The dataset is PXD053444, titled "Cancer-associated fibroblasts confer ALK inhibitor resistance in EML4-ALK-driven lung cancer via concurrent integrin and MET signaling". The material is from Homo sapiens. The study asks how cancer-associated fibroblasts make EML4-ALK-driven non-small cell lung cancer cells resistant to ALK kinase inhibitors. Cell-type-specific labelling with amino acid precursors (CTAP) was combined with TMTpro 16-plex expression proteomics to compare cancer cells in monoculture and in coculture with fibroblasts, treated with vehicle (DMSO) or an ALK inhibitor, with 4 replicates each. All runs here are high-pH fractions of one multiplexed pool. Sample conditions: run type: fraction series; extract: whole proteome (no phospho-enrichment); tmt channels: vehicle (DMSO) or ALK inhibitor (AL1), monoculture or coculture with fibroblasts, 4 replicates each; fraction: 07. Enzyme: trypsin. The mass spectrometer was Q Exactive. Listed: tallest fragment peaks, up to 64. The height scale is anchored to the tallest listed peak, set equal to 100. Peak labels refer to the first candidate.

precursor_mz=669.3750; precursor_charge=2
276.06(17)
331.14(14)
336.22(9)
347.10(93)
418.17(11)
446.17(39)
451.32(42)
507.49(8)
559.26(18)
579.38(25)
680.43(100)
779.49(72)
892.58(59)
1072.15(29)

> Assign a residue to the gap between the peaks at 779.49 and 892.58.
Spacing 113.09 -> leucine or isoleucine (L/I), residue mass 113.08.

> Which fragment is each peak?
[(451.32, "y1"), (579.38, "y2"), (680.43, "y3"), (779.49, "y4"), (892.58, "y5"), (276.06, "b2"), (347.10, "b3"), (446.17, "b4"), (559.26, "b5"), (418.17, "a4"), (331.14, "int(C(cam)AV)")]

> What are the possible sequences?
DC(cam)AVIVTQK(tmtpro)
Reliability: 99%

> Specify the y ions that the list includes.
y1, y2, y3, y4 and y5.

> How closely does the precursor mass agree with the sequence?
The deviation from the calculated m/z of 669.3745 is +0.7 ppm.

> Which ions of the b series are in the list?
b2, b3, b4 and b5.

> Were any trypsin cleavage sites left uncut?
No, none.